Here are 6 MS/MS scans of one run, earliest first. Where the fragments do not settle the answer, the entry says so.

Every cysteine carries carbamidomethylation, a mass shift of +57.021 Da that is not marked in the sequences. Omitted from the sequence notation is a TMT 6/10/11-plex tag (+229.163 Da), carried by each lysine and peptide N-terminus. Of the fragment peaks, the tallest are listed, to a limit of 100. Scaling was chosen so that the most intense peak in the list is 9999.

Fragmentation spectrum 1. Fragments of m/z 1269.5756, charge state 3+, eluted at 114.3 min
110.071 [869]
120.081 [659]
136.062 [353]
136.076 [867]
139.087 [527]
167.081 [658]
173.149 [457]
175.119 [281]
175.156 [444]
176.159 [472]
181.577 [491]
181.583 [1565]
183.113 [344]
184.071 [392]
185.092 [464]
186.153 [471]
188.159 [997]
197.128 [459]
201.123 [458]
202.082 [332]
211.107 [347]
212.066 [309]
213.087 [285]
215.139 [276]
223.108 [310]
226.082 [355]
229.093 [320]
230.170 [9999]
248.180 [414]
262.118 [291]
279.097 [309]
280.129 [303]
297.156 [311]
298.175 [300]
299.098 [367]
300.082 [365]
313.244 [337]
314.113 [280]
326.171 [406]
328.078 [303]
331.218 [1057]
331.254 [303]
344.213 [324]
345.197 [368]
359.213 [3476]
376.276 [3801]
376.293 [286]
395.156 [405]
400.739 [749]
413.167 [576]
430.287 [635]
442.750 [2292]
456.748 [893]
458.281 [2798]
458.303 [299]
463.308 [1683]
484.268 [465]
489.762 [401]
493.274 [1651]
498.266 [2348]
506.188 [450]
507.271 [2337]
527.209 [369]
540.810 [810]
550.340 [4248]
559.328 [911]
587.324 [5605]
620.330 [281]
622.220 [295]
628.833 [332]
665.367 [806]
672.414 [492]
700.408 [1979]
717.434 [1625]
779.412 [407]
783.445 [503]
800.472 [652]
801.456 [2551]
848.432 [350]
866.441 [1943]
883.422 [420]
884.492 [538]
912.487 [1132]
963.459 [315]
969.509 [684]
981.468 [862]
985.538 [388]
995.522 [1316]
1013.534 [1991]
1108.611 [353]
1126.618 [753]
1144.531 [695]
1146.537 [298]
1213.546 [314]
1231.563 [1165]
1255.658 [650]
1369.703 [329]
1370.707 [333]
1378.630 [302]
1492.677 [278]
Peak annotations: 376.276 is y1; 463.308 is y2; 550.340 is y3; 665.367 is y4; 779.412 is y5; 866.441 is y6; 981.468 is y7; 1144.531 is y8; 1231.563 is y9; 1378.630 is y10; 1492.677 is y11; 359.213 is b1; 458.281 is b2; 587.324 is b3; 700.408 is b4; 848.432 is y6-H2O; 963.459 is y7-H2O; 1213.546 is y9-H2O; 783.445 is b5-CH4SO; 912.487 is b6-CH4SO; 331.218 is a1; 430.287 is a2; 559.328 is a3; 672.414 is a4; 120.081 is imm. F; 136.076 is imm. Y; 230.170 is cleaved tag
Best match: EVELM(ox)ET(ph)IENLSDDIGSNNFSYDSNDSSK (0.65); alternatively EVELM(ox)ETIENLS(ph)DDIGSNNFSYDSNDSSK (0.15); alternatively EVELM(ox)ETIENLSDDIGS(ph)NNFSYDSNDSSK (0.10)
From protein: Uncharacterized protein (PF3D7_1328300, Q8IE43) | Position in protein: 29-57 | Taxon: Plasmodium falciparum

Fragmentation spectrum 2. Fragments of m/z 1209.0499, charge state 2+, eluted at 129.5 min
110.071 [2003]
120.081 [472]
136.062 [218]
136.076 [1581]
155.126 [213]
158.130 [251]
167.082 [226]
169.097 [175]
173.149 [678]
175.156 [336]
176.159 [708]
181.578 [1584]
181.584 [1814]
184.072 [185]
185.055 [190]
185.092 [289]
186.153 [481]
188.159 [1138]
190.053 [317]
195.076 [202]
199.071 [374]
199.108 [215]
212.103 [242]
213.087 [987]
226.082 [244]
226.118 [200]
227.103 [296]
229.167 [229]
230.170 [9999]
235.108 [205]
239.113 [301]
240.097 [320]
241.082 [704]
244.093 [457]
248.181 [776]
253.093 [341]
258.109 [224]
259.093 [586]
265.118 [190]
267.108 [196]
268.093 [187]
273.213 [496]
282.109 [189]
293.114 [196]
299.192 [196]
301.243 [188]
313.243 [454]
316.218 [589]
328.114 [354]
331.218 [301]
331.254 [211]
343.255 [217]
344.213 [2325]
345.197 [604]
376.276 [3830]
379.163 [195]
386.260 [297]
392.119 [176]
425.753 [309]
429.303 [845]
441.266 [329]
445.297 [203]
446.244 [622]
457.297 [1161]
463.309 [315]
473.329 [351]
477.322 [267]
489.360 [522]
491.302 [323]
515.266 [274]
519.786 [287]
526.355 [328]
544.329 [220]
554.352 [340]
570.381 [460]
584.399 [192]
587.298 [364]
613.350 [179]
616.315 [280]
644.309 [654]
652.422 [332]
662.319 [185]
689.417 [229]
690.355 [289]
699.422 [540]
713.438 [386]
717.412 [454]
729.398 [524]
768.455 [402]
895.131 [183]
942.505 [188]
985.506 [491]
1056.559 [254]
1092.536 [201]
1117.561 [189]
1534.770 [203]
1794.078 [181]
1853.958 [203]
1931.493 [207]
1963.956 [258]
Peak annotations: 376.276 is y1; 489.360 is y2; 652.422 is y3; 344.213 is b1; 457.297 is b2; 570.381 is b3; 699.422 is b4; 942.505 is b6; 1056.559 is b7; 316.218 is a1; 429.303 is a2; 136.076 is imm. Y; 230.170 is cleaved tag
Best match: NILENENS(ph)NMS(ph)EYIK isolated at M+1 (0.90)
Cleavages seen: 9 of 14 | From protein: Uncharacterized protein (PF3D7_1469800, Q8IKD9) | Position in protein: 97-111 | Taxon: Plasmodium falciparum

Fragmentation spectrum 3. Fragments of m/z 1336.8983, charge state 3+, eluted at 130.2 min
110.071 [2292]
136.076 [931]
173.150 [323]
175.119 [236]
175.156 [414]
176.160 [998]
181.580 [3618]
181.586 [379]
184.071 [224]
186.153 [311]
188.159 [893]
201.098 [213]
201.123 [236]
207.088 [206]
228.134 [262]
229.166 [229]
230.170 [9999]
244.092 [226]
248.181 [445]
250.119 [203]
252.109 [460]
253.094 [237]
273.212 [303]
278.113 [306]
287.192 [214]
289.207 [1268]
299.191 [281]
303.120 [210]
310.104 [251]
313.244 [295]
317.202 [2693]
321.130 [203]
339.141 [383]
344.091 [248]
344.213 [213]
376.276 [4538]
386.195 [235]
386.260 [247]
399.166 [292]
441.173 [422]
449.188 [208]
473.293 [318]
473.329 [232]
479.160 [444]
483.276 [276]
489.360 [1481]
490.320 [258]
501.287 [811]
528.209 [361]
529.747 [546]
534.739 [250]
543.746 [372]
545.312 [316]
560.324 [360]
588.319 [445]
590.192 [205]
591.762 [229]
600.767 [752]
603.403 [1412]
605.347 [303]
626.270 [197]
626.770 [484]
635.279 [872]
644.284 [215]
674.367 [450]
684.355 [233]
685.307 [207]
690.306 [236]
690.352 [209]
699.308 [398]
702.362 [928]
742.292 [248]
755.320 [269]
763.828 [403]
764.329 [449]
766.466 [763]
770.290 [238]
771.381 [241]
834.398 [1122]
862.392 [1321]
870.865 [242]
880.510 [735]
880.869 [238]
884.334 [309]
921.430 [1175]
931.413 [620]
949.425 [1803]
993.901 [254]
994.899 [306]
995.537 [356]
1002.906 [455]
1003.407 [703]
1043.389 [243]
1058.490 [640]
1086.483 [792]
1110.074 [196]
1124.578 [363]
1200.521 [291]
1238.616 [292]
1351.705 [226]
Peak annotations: 376.276 is y1; 489.360 is y2; 603.403 is y3; 766.466 is y4; 880.510 is y5; 995.537 is y6; 1124.578 is y7; 1238.616 is y8; 1351.705 is y9; 317.202 is b1; 501.287 is b3; 588.319 is b4; 702.362 is b5; 862.392 is b6; 949.425 is b7; 1086.483 is b8; 543.746 is b8^2; 1200.521 is b9; 600.767 is b9^2; 483.276 is b3-H2O; 684.355 is b5-H2O; 931.413 is b7-H2O; 534.739 is b8-H2O^2; 591.762 is b9-H2O^2; 635.279 is b10-H3PO4^2; 699.308 is b11-H3PO4^2; 763.828 is b12-H3PO4^2; 289.207 is a1; 386.260 is a2; 473.293 is a3; 560.324 is a4; 674.367 is a5; 834.398 is a6; 921.430 is a7; 1058.490 is a8; 228.134 is int(LN); 244.092 is int(NE); 250.119 is int(NY-CO); 252.109 is int(HN); 278.113 is int(NY); 321.130 is int(SHN-H2O); 339.141 is int(SHN); 110.071 is imm. H; 136.076 is imm. Y; 230.170 is cleaved tag; 764.329 is b12-H3PO4^2 isotope
Best match: SPSSNCSHNS(ph)QEYS(ph)MDLIDDLNEDNYNLK isolated at M+1 (0.60); alternatively SPSSNCSHNS(ph)QEY(ph)SMDLIDDLNEDNYNLK isolated at M+1 (0.35)
From protein: Uncharacterized protein (PF3D7_1227700, Q8I5E1) | Position in protein: 623-651 | Taxon: Plasmodium falciparum

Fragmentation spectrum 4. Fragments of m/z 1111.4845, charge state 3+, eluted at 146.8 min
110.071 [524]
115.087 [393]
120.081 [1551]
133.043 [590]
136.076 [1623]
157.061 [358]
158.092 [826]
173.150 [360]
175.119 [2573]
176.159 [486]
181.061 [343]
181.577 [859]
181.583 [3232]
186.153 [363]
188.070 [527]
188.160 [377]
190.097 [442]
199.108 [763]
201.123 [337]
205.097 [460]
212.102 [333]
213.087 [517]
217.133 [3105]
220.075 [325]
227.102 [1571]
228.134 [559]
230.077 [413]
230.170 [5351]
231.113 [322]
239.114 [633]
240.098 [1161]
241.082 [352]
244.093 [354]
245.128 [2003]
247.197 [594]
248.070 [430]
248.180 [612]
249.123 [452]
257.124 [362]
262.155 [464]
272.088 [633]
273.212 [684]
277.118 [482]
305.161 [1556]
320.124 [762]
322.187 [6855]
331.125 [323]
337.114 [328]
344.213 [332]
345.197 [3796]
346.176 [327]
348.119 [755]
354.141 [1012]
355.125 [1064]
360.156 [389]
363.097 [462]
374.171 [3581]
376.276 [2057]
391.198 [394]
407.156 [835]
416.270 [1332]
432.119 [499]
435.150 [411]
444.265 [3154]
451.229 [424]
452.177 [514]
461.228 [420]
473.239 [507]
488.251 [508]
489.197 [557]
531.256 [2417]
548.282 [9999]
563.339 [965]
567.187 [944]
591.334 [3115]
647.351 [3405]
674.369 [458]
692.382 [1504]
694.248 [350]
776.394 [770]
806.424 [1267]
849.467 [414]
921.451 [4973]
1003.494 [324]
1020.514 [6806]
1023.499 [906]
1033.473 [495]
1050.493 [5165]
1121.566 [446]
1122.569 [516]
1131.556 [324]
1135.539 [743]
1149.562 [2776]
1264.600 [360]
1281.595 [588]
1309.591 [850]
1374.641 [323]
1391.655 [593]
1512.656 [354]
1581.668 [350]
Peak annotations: 175.119 is y1; 322.187 is y2; 451.229 is y3; 548.282 is y4; 647.351 is y5; 776.394 is y6; 1020.514 is y8; 1135.539 is y9; 1391.655 is y11; 345.197 is b1; 444.265 is b2; 591.334 is b3; 692.382 is b4; 806.424 is b5; 921.451 is b6; 1050.493 is b7; 1149.562 is b8; 1309.591 is b9; 158.092 is y1-NH3; 305.161 is y2-NH3; 531.256 is y4-NH3; 1003.494 is y8-NH3; 1374.641 is y11-NH3; 674.369 is b4-H2O; 1033.473 is b7-NH3; 1131.556 is b8-H2O; 416.270 is a2; 563.339 is a3; 1121.566 is a8; 1281.595 is a9; 199.108 is int(PE-CO); 213.087 is int(DP); 217.133 is int(PF-CO); 220.075 is int(CS-CO); 227.102 is int(PE); 228.134 is int(VQ); 230.077 is int(ND); 231.113 is int(FT-H2O); 244.093 is int(QD); 245.128 is int(PF); 248.070 is int(CS); 249.123 is int(FT); 257.124 is int(QQ); 277.118 is int(FE); 331.125 is int(TND); 360.156 is int(DPF); 363.097 is int(CSD); 374.171 is int(PFE); 391.198 is int(YVQ); 473.239 is int(PFEV); 489.197 is int(DPFE); 120.081 is imm. F; 133.043 is imm. C(cam); 136.076 is imm. Y; 230.170 is cleaved tag; 1122.569 is a8 isotope
Best match: DVFTNDEVCSDS(ph)YVQQDPFEVPEFR isolated at M+1 (0.40); alternatively DVFTNDEVCS(ph)DSYVQQDPFEVPEFR isolated at M+1 (0.30); alternatively DVFTNDEVCSDSY(ph)VQQDPFEVPEFR isolated at M+1 (0.25)
From protein: Translationally-controlled tumor protein homolog (TCTP, Q8I3Z5) | Position in protein: 6-30 | Taxon: Plasmodium falciparum

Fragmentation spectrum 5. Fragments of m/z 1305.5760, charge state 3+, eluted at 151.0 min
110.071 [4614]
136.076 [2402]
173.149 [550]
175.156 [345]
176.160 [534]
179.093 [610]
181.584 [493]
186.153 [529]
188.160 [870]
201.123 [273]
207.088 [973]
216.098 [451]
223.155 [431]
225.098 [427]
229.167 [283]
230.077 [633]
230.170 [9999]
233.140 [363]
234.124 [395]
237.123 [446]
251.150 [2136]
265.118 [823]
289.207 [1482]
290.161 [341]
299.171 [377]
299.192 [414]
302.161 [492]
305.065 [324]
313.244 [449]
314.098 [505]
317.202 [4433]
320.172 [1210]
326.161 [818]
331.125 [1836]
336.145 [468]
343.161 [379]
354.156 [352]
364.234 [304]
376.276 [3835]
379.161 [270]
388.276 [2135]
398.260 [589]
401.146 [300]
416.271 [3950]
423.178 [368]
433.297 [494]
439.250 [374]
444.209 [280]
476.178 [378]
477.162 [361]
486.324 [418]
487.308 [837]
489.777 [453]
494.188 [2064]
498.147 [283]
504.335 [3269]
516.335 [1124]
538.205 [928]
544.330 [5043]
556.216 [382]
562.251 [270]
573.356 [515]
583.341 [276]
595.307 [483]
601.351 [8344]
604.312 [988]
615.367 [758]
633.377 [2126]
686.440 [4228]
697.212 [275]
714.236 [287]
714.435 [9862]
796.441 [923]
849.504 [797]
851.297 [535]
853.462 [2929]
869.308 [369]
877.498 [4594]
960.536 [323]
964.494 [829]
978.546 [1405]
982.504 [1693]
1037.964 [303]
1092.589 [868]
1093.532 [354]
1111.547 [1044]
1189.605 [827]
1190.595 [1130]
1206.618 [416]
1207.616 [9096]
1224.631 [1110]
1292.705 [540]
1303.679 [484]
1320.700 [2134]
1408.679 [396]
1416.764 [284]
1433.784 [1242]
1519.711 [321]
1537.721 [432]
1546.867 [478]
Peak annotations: 376.276 is y1; 504.335 is y2; 633.377 is y3; 796.441 is y4; 853.462 is y5; 982.504 is y6; 1111.547 is y7; 1224.631 is y8; 317.202 is b1; 416.271 is b2; 544.330 is b3; 601.351 is b4; 714.435 is b5; 877.498 is b6; 978.546 is b7; 1092.589 is b8; 1207.616 is b9; 1320.700 is b10; 1433.784 is b11; 1546.867 is b12; 486.324 is y2-H2O; 487.308 is y2-NH3; 615.367 is y3-H2O; 964.494 is y6-H2O; 1093.532 is y7-H2O; 1206.618 is y8-H2O; 604.312 is y8-NH3^2; 1408.679 is y10-H3PO4; 1537.721 is y11-H3PO4; 398.260 is b2-H2O; 583.341 is b4-H2O; 960.536 is b7-H2O; 1189.605 is b9-H2O; 1190.595 is b9-NH3; 1303.679 is b10-NH3; 1416.764 is b11-NH3; 289.207 is a1; 388.276 is a2; 516.335 is a3; 573.356 is a4; 686.440 is a5; 849.504 is a6; 1292.705 is a10; 216.098 is int(TN); 223.155 is int(LH-CO); 230.077 is int(ND); 237.123 is int(YT-CO); 251.150 is int(LH); 265.118 is int(YT); 299.171 is int(QGI); 305.065 is int(HS(ph)); 331.125 is int(TND); 343.161 is int(NDI); 364.234 is int(ILH); 379.161 is int(YTN); 444.209 is int(TNDI); 494.188 is int(YTND); 110.071 is imm. H; 136.076 is imm. Y; 230.170 is cleaved tag
Best match: SVQGIYTNDIILHS(ph)FS(ph)DES(ph)DLEEGYEQK (0.90)
Cleavages seen: 20 of 27 | From protein: Uncharacterized protein (PF3D7_1312800, Q8IEJ4) | Position in protein: 1857-1884 | Taxon: Plasmodium falciparum

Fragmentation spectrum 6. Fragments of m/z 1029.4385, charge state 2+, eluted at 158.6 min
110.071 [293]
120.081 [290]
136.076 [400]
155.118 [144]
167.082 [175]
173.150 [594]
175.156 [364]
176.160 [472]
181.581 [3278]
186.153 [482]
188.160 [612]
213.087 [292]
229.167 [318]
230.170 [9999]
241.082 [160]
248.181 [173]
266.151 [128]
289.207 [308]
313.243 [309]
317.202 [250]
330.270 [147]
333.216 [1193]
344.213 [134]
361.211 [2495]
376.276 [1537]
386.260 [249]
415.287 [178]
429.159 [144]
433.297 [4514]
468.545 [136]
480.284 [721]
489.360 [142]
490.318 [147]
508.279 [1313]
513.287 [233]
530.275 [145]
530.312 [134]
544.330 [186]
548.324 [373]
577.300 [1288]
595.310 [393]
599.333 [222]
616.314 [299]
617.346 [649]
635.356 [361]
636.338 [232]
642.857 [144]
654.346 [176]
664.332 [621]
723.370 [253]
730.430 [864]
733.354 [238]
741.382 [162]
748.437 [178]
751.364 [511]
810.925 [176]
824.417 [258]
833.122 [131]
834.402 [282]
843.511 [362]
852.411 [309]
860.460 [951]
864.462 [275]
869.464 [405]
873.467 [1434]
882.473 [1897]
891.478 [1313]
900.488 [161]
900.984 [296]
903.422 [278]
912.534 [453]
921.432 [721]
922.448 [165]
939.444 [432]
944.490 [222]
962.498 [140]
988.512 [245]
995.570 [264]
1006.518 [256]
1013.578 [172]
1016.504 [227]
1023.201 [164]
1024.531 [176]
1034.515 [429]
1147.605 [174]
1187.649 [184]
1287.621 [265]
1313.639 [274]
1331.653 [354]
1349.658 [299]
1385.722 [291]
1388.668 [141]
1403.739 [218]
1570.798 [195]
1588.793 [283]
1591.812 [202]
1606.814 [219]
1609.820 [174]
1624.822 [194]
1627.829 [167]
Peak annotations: 376.276 is y1; 433.297 is y2; 548.324 is y3; 361.211 is b1; 508.279 is b2; 595.310 is b3; 415.287 is y2-H2O; 530.312 is y3-H2O; 617.346 is y4-H3PO4; 730.430 is y5-H3PO4; 843.511 is y6-H3PO4; 577.300 is b3-H2O; 664.332 is b4-H3PO4; 751.364 is b5-H3PO4; 852.411 is b6-H3PO4; 333.216 is a1; 480.284 is a2; 120.081 is imm. F; 230.170 is cleaved tag
Best match: MFSS(ph)STS(ph)IIS(ph)DGK (0.45); alternatively MFSSS(ph)TS(ph)IIS(ph)DGK (0.25); alternatively MFS(ph)SSTS(ph)IIS(ph)DGK (0.10); alternatively MFSSST(ph)S(ph)IIS(ph)DGK (0.05)
From protein: Uncharacterized protein (PF3D7_1026600, Q8IJD6) | Position in protein: 1260-1272 | Taxon: Plasmodium falciparum

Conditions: Organism of origin: Plasmodium falciparum 3D7. Sample details: strain: 3D7 DiCre PP7-HA:loxP; material: schizonts (saponin-lysed parasite pellet); medium: RPMI 1640 with Albumax II in human erythrocytes; extract: SMOAC phosphopeptide enrichment, basic reversed-phase fractionation; tmt channels: vehicle (DMSO) vs rapamycin-induced PP7 disruption, 5 each; fraction: fraction 4. Proteolysis: trypsin. Tandem mass spectra were obtained on Orbitrap Eclipse by means of HCD fragmentation.